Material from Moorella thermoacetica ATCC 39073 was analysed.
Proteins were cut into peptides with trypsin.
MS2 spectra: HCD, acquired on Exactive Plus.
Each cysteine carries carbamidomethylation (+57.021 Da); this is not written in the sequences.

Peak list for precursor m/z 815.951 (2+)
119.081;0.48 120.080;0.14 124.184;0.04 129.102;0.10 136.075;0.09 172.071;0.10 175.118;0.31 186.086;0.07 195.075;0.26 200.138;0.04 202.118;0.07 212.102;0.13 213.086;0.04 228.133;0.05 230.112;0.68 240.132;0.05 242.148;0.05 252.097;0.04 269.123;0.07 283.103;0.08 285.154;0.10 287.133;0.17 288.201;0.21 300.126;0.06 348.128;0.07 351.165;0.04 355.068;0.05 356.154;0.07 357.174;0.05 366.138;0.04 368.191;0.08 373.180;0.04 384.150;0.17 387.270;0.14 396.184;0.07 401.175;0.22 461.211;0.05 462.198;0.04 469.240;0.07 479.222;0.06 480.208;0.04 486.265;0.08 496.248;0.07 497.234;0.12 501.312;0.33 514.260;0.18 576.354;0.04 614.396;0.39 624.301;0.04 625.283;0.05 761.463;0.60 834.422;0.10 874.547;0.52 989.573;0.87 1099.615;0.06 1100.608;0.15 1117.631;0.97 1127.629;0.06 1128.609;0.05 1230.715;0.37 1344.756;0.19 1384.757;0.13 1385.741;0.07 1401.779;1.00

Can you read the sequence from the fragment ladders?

Precursor m/z 815.951, charge 2+, neutral mass 1629.887 Da.

y ladder (C-terminus first), start = water + proton (19.018):
y1 175.118: +156.100 = R
y2 288.201: +113.083 = L/I
y3 387.270: +99.069 = V
y4 501.312: +114.042 = N
y5 614.396: +113.084 = L/I
y6 761.463: +147.067 = F
y7 874.547: +113.084 = L/I
y8 989.573: +115.026 = D
y9 1117.631: +128.058 = Q
y10 1230.715: +113.084 = L/I
y11 1344.756: +114.041 = N
y12 1401.779: +57.023 = G
From the end of the y ladder to the whole peptide (MH+): 229.12 = possibly Q + T

For the b series, read from the N-terminus and start from a proton (1.007):
b2 230.112: +229.105 = possibly Q + T
b3 287.133: +57.021 = G
b4 401.175: +114.042 = N
b5 514.260: +113.085 = L/I

The steps fix {229.105}GNLQDLFLNVLR, where a mass stands for residues that they leave open. L is written for L/I.

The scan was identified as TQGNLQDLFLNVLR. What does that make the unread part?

229.105 Da is TQ, whose residues add up to 229.106.
Calculated mass 1629.884 Da; observed 1629.887 Da.

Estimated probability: 99%
Peak assignments: 175.118 is y1, 288.201 is y2, 387.270 is y3, 501.312 is y4, 614.396 is y5, 761.463 is y6, 874.547 is y7, 989.573 is y8, 1117.631 is y9, 1230.715 is y10, 1344.756 is y11, 1401.779 is y12, 230.112 is b2, 287.133 is b3, 401.175 is b4, 514.260 is b5, 1099.615 is y9-H2O, 1100.608 is y9-NH3, 1384.757 is y12-NH3, 212.102 is b2-H2O, 213.086 is b2-NH3, 269.123 is b3-H2O, 384.150 is b4-NH3, 496.248 is b5-H2O, 497.234 is b5-NH3, 624.301 is b6-H2O, 202.118 is a2, 373.180 is a4, 486.265 is a5, 172.071 is GN internal, 186.086 is QG internal, 200.138 is NL-CO internal, 228.133 is NL internal, 242.148 is LQ internal, 285.154 is GNL internal, 300.126 is QGN internal, 357.174 is LQD internal, 120.080 is imm. F